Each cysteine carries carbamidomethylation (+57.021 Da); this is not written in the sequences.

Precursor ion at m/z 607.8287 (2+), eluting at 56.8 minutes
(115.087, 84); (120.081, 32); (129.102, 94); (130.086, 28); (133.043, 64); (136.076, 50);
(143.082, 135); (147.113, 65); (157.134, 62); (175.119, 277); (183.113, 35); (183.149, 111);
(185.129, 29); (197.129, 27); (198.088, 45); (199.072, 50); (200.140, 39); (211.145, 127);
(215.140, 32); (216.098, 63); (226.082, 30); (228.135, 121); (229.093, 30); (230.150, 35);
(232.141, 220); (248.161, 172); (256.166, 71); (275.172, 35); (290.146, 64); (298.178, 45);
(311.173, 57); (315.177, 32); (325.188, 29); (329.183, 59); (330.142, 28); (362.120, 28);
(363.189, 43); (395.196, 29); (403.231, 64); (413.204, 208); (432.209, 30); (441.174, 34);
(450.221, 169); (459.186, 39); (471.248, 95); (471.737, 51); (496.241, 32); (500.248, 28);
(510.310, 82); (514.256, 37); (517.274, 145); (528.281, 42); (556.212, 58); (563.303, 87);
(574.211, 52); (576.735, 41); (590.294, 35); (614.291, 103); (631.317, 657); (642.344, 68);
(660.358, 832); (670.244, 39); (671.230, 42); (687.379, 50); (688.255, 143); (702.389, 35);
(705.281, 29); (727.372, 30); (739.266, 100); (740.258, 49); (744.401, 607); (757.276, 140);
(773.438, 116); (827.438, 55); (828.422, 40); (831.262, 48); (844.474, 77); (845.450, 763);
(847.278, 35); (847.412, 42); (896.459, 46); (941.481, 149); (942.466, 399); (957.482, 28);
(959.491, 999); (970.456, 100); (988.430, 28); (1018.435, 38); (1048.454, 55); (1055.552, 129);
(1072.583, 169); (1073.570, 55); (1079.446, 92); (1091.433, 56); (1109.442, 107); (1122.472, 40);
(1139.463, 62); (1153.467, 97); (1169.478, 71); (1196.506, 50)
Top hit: AALNTLNNIDR
Confidence: confident
Could also be: none in contention
Modifications: none | Precursor error: +1.1 ppm | Intensity explained: 53% | Cleavages seen: 9 of 10 | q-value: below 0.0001 | From protein: Aminopeptidase (g.27940, A0A1B6GC72) | Observed mass: 1213.643 Da | Order taken from the database: none
Peaks accounted for:
- 115.087: a2
- 143.082: b2
- 157.134: internal-AL-CO
- 175.119: y1
- 185.129: internal-AL
- 197.129: internal-TL-H2O
- 198.088: internal-NT-H2O
- 200.140: internal-LN-CO
- 215.140: internal-TL
- 216.098: internal-NT
- 228.135: internal-LN
- 229.093: internal-NN
- 256.166: b3
- 290.146: y2
- 311.173: internal-LNT-H2O
- 329.183: internal-LNT
- 403.231: y3
- 471.737: y8-NH3++
- 500.248: y4-NH3
- 517.274: y4
- 528.281: y9-NH3++
- 563.303: y10-H2O++
- 614.291: y5-NH3
- 631.317: y5
- 727.372: y6-NH3
- 744.401: y6
- 827.438: y7-H2O
- 828.422: y7-NH3
- 845.450: y7
- 941.481: y8-H2O
- 942.466: y8-NH3
- 959.491: y8
- 1055.552: y9-NH3
- 1072.583: y9
Looks chimeric with: QNTDDNCEALPLSDTK, charge 3, m/z 607.60; its peaks: y1 147.113, y2 248.161, y3 363.189, y4 450.221, b4 459.186, b5 574.211, y6 660.358, b6 688.255, y7 773.438, y8 844.474

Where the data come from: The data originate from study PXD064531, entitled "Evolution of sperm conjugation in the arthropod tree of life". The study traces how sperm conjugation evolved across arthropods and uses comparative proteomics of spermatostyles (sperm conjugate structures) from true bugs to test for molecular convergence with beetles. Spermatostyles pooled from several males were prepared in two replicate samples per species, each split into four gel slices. Sample conditions: organism: Cuerna striata; material: spermatostyles (pooled from several males); extract: SDS-PAGE gel slice, in-gel tryptic digest; fraction: gel slice 2. Protease used: trypsin. Measured on Orbitrap Fusion Lumos.